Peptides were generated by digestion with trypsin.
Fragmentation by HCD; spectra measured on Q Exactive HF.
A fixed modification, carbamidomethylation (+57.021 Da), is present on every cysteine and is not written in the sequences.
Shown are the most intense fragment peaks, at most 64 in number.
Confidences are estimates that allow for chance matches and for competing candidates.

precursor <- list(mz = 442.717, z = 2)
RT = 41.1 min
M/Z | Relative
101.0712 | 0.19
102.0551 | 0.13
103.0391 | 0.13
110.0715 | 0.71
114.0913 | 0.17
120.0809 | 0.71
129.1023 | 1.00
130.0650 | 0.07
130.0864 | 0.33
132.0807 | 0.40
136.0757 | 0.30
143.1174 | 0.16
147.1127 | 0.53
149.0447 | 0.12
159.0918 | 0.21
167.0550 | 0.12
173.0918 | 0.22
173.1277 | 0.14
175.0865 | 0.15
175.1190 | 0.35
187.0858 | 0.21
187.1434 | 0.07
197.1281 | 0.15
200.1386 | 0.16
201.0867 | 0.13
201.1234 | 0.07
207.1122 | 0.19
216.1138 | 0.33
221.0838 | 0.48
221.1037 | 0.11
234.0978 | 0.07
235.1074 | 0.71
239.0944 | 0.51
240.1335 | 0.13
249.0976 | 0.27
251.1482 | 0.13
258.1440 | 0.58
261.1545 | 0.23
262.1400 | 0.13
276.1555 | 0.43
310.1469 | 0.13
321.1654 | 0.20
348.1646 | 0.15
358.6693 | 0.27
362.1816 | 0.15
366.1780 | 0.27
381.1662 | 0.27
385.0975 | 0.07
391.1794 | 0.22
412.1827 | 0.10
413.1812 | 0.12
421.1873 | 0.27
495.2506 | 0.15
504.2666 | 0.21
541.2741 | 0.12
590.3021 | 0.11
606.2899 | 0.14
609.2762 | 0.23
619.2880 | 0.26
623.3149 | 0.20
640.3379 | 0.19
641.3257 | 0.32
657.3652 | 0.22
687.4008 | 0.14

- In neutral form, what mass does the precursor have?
  From (m/z − 1.00728) × 2 we get 883.419 Da.

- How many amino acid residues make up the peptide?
  7 residues.

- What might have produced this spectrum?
  GWHLDEK
Estimated probability: 99%

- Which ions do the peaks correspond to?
  y1 (147.1127), y2 (276.1555), y3 (391.1794), y4 (504.2666), y5 (641.3257), y5^2 (321.1654), b3 (381.1662), b5 (609.2762), y1-H2O (129.1023), y1-NH3 (130.0864), y2-H2O (258.1440), y5-H2O (623.3149), a2 (216.1138), int(HLD) (366.1780), imm. E (102.0551), imm. H (110.0715), imm. W (159.0918)

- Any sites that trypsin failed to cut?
  No missed sites.

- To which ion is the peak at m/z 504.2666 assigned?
  m/z 504.2666: y4, the last 4 residues (LDEK), charge 1+.